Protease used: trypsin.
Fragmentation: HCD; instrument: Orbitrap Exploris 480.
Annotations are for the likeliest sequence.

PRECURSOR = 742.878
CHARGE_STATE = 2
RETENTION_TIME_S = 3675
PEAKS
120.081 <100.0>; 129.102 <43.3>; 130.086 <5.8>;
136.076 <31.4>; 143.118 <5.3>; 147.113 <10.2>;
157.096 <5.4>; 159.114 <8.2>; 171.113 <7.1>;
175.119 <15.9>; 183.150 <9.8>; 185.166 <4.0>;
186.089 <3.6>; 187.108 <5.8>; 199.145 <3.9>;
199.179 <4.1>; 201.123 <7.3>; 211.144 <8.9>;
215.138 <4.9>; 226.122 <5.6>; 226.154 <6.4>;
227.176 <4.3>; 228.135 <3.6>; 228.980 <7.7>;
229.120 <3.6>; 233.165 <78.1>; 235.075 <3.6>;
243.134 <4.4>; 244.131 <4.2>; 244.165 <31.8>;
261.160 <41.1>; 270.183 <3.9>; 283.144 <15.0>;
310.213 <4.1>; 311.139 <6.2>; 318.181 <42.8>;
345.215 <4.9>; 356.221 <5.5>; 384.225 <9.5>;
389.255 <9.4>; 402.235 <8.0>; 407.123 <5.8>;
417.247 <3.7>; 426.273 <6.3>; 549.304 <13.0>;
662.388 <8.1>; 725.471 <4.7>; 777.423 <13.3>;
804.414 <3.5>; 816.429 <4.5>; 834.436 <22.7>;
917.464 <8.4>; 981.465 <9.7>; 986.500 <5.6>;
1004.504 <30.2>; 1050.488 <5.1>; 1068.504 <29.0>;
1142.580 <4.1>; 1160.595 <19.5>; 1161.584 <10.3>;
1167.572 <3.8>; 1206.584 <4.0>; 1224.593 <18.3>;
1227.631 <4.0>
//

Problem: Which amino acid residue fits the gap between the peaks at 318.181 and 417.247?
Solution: Taking the difference yields 99.066, in agreement with valine (V), residue mass 99.068.

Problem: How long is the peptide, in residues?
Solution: 14 residues long.

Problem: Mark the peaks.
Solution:
| m/z | ion |
|---|---|
| 120.081 | immonium F |
| 129.102 | y1-H2O |
| 130.086 | y1-NH3 |
| 143.118 | int. LG-CO |
| 147.113 | y1 |
| 157.096 | int. GV |
| 159.114 | int. VS-CO |
| 171.113 | int. LG |
| 187.108 | int. VS |
| 201.123 | int. DI-CO |
| 226.154 | y2-H2O |
| 229.120 | int. DI |
| 233.165 | a2 |
| 235.075 | int. SM(+15.99) |
| 244.131 | int. GVS |
| 244.165 | y2 |
| 261.160 | b2 |
| 270.183 | int. LGV |
| 318.181 | b3 |
| 345.215 | y3 |
| 384.225 | y4-H2O |
| 389.255 | a4 |
| 402.235 | y4 |
| 407.123 | int. SM(+15.99)GD |
| 417.247 | b4 |
| 549.304 | y5 |
| 662.388 | y6 |
| 816.429 | y8-H2O |
| 834.436 | y8 |
| 981.465 | y9 |
| 1004.504 | y10-CH4SO |
| 1050.488 | y10-H2O |
| 1068.504 | y10 |
| 1160.595 | y12-CH4SO |
| 1167.572 | y11 |
| 1206.584 | y12-H2O |
| 1224.593 | y12 |

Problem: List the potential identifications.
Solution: FLGVSM(+15.99)GDIFGTPK
Conf.: confident

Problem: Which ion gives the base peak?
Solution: Ion immonium F is the peak at m/z 120.081: the immonium ion of phenylalanine.

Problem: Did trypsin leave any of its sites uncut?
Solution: Missed cleavages: none.

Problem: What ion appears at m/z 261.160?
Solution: m/z 261.160 is identified as b2, representing the first 2 residues (FL), charge 1+.

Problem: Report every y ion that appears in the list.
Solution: y1, y2, y3, y4, y5, y6, y8, y9, y10, y11 and y12.